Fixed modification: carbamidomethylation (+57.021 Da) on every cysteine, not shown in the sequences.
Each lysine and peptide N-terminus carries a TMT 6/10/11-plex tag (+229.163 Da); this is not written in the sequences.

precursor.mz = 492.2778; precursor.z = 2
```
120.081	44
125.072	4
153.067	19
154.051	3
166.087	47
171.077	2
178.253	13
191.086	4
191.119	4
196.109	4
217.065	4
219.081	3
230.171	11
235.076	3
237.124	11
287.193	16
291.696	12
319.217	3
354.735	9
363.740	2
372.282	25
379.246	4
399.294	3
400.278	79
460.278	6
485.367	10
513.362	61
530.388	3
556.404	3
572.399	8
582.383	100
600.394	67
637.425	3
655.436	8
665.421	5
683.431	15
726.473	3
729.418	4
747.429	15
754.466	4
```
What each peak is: 166.09 y1 | 237.12 y2 | 287.19 b1 | 400.28 b2 | 513.36 b3 | 600.39 b4 | 747.43 b5 | 582.38 b4-H2O | 683.43 b5-CH4SO | 729.42 b5-H2O | 754.47 b6-CH4SO | 372.28 a2 | 485.37 a3 | 572.40 a4 | 460.28 parent-CH4SO(2+) | 191.09 int(M(ox)A-CO) | 217.07 int(SM(ox)-H2O) | 219.08 int(M(ox)A) | 235.08 int(SM(ox)) | 120.08 F immonium | 230.17 tag ion
Best hit: GILSM(ox)AF
Conf.: 0.99
Formula: C42[13C]4H75N8[15N]O12S; Calculated monoisotopic mass: 982.5360 Da; Mass error: +5.1 ppm; Bond coverage: 6 of 6; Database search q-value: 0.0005; Protein: Uncharacterized protein (Dhaf_3125, B8G087); Taxon: Desulfitobacterium hafniense; Observed mass: 982.541 Da

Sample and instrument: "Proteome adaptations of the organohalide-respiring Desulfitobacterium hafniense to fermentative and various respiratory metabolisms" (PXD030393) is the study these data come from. The sample originates from Desulfitobacterium hafniense DCB-2. Conditions of this sample: strain: DCB-2; material: cells; extract: OFF-Gel peptide fraction; fraction: 06. The peptides result from digestion with trypsin. The peptide ions were fragmented by HCD; the mass spectrometer was Orbitrap Fusion Lumos.